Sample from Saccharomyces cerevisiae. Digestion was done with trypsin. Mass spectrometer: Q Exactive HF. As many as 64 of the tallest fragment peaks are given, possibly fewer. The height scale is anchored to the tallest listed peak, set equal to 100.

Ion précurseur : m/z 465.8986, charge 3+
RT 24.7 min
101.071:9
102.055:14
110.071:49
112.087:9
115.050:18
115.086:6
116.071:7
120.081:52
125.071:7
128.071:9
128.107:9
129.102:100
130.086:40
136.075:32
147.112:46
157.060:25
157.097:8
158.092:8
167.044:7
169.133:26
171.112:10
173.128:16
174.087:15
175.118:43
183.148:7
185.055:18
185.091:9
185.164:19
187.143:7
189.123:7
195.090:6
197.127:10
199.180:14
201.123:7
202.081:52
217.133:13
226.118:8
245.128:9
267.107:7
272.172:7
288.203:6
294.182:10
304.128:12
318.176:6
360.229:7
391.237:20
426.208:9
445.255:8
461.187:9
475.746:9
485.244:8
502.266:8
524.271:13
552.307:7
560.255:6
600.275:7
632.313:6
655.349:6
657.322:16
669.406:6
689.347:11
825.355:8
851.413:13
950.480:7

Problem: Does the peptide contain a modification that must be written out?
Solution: Nope.

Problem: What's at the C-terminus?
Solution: The residue is lysine (K).

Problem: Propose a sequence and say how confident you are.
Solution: {"SNFPVGHHEPFK": "firm, 99%"}

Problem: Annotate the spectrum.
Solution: E immonium (102.055) | H immonium (110.071) | F immonium (120.081) | y1-18 (129.102) | y1-17 (130.086) | y1 (147.112) | a2 (174.087) | b2-17 (185.055) | b2 (202.081) | y2 (294.182) | y3 (391.237) | y7^2+ (426.208) | GHHE internal (461.187) | y8^2+ (475.746) | y4-18 (502.266) | y9^2+ (524.271) | y7 (851.413) | y8 (950.480)

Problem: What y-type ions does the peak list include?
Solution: y1, y2, y3, y7, y8 and y9.

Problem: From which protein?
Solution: Cell division control protein 25 (CDC25, P04821), residues 951 to 962.

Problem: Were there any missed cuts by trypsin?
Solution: Missed sites: 0.